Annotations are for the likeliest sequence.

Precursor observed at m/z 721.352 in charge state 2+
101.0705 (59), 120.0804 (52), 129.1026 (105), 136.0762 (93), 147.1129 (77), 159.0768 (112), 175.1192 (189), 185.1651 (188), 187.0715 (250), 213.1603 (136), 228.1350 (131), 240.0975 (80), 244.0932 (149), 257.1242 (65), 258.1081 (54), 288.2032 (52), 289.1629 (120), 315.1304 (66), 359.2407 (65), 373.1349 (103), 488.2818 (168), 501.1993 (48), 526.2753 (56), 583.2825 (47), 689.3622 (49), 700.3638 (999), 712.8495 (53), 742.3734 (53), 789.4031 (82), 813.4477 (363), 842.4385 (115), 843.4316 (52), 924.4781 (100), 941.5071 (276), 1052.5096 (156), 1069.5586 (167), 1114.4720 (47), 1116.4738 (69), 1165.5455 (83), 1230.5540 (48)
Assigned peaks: 101.0705 immonium Q, 159.0768 a2, 175.1192 y1, 187.0715 b2, 240.0975 internal EQ-H2O, 244.0932 b3, 257.1242 internal QQ, 258.1081 internal EQ, 288.2032 y2, 315.1304 internal GEQ, 359.2407 y3, 373.1349 b4, 488.2818 y4, 501.1993 b5, 526.2753 y9-H2O++, 700.3638 y6, 813.4477 y7, 924.4781 y8-NH3, 941.5071 y8, 1069.5586 y9
Peptide call: DAGEQQLPDEALR
How sure: 99%
Modifications: none | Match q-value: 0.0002 | Source protein: Ribosomal RNA small subunit methyltransferase I (rsmI, Q9KUD9) | Protein positions: 237-249 | Species: Vibrio cholerae | Residues whose order the peaks leave open: D1-A2, P8-D9

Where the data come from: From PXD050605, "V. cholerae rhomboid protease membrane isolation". The sample under study is from Vibrio cholerae O1 biovar El Tor str. N16961. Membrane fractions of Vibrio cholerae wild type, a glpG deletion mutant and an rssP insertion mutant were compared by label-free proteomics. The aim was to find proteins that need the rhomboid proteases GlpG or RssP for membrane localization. Recorded for this sample: strain: N16961; material: membrane fraction; fraction: gel band 10. Digest: trypsin. Measured on Orbitrap Fusion Lumos.